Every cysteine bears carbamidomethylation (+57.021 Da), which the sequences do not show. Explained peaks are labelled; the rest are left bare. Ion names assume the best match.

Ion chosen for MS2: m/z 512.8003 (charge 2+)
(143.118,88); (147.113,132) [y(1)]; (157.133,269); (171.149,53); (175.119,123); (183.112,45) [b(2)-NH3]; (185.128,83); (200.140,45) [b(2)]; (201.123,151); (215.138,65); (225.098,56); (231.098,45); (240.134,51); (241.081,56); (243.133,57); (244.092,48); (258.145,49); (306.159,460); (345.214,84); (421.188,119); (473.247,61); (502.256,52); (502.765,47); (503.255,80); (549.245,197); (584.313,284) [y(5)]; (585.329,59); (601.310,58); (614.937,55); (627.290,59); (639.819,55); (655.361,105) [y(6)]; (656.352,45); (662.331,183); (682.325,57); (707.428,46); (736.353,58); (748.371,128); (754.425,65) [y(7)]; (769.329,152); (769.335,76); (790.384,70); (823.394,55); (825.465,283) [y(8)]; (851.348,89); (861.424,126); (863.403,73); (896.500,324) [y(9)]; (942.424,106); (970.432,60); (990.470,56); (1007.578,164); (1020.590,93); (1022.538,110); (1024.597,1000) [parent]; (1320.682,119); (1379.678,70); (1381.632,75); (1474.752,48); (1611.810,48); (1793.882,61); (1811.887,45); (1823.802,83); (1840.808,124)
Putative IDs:
#1 KAAVAPGPWK | 0.99
Calculated monoisotopic mass: 1023.5866 Da
Matched intensity: 31%
Organism: Homo sapiens
Measured neutral mass: 1023.586 Da
Residues the ladder does not order: P6-W9

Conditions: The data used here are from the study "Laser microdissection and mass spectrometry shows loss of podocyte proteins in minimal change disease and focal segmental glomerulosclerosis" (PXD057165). Species: Homo sapiens. Conditions of this sample: material: kidney glomeruli (laser-microdissected, FFPE biopsy); clinical group: membranous nephropathy. Proteins were subjected to digestion with trypsin. Note that the instrument was Q Exactive.